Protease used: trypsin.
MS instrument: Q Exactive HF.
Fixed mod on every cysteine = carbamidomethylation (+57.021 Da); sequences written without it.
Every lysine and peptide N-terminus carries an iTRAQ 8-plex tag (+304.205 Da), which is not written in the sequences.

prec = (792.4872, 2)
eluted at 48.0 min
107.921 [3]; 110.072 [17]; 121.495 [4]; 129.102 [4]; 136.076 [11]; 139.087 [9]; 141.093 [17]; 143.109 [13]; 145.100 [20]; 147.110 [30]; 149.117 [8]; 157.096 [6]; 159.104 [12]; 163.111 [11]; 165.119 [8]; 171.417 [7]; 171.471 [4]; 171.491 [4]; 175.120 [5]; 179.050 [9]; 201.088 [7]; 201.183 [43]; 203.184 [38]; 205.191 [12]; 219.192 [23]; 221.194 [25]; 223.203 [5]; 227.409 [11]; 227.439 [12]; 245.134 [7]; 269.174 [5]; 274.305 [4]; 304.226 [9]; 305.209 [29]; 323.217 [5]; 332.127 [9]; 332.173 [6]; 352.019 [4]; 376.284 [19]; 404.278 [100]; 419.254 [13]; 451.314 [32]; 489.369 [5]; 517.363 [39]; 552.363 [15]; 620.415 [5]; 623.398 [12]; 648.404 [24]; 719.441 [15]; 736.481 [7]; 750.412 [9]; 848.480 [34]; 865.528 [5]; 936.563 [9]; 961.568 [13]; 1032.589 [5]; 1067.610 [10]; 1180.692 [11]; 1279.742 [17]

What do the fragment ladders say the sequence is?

Precursor record: m/z 792.4872 | charge 2+ | neutral mass 1582.960 Da.

From a start of water plus a proton (19.018), the y ions read from the C-terminal end:
y1 451.314: +432.296 = K(+304.21)
y2 552.363: +101.049 = T
y3 623.398: +71.035 = A
y4 736.481: +113.083 = L/I
y5 865.528: +129.047 = E
y6 936.563: +71.035 = A
y7 1067.610: +131.047 = M
y8 1180.692: +113.082 = L/I
Delta (MH+ - last y): 403.28 = V with the terminal +304.21

b series, N-terminal end first, starting from the mass of a proton (1.007):
b1 404.278: +403.271 = V with the terminal +304.21
b2 517.363: +113.085 = L/I
b3 648.404: +131.041 = M
b4 719.441: +71.037 = A
b5 848.480: +129.039 = E
b6 961.568: +113.088 = L/I
b7 1032.589: +71.021 = A
Remainder from the last b ion to MH+ minus water: 533.37 = possibly K(+304.21) + T (order not shown)

The matched sequence, VIMAELATK, has a theoretical mass of 1582.958 Da. Note that the steps do not separate L from I.

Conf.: firm
Fragment ions:
- b1, 404.278
- b2, 517.363
- b5, 848.480
- y1, 451.314
- cleaved tag, 305.209
- b3, 648.404
- a1, 376.284
- b4, 719.441
- y2, 552.363
- b6, 961.568
- y3, 623.398
- y8, 1180.692
- y7, 1067.610
- y6, 936.563
- internal MAE, 332.127
- internal AE, 201.088
- y4, 736.481
- y5, 865.528
- a3, 620.415
- b7, 1032.589
- a2, 489.369